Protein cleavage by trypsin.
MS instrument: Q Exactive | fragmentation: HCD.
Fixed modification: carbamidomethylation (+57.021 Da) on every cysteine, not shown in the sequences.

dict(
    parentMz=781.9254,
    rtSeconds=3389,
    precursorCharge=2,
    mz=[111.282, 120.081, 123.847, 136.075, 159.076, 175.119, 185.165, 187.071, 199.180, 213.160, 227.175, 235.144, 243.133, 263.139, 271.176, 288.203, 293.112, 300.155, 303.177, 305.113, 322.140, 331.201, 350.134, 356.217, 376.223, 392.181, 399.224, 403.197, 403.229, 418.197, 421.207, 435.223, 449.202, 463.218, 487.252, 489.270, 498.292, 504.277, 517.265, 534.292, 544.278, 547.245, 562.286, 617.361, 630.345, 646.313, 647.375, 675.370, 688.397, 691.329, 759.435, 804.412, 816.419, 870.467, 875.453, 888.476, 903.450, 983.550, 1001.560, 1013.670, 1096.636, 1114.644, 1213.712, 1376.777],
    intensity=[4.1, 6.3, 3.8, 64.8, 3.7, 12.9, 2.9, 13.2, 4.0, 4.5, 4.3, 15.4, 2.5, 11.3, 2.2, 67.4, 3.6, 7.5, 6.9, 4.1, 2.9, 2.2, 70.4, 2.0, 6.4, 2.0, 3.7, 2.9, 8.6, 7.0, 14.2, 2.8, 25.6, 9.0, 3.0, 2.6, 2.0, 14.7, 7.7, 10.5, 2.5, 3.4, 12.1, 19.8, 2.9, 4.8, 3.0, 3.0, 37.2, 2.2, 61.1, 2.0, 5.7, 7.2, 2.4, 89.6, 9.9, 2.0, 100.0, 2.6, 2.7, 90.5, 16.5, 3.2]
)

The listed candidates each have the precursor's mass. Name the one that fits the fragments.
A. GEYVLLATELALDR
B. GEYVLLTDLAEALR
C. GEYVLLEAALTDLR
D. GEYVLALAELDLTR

C
b and y ions with a match: 12 for A, 12 for B, 19 for C and 11 for D.

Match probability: 99%
Identified fragments:
  136.075 Y immonium
  159.076 a2
  175.119 y1
  185.165 int VL-CO
  187.071 b2
  199.180 int LL-CO
  213.160 int VL
  227.175 int LL
  235.144 int YV-CO
  243.133 int LE
  263.139 int YV
  271.176 y2-NH3
  288.203 y2
  293.112 int EY
  322.140 a3
  350.134 b3
  356.217 int LLE
  376.223 int YVL
  392.181 int EYV
  403.229 y3
  421.207 a4
  449.202 b4
  487.252 y4-NH3
  504.277 y4
  534.292 a5
  544.278 b5-H2O
  562.286 b5
  617.361 y5
  647.375 a6
  675.370 b6
  688.397 y6
  759.435 y7
  804.412 b7
  870.467 y8-H2O
  875.453 b8
  888.476 y8
  983.550 y9-H2O
  1001.560 y9
  1096.636 y10-H2O
  1114.644 y10
  1213.712 y11
  1376.777 y12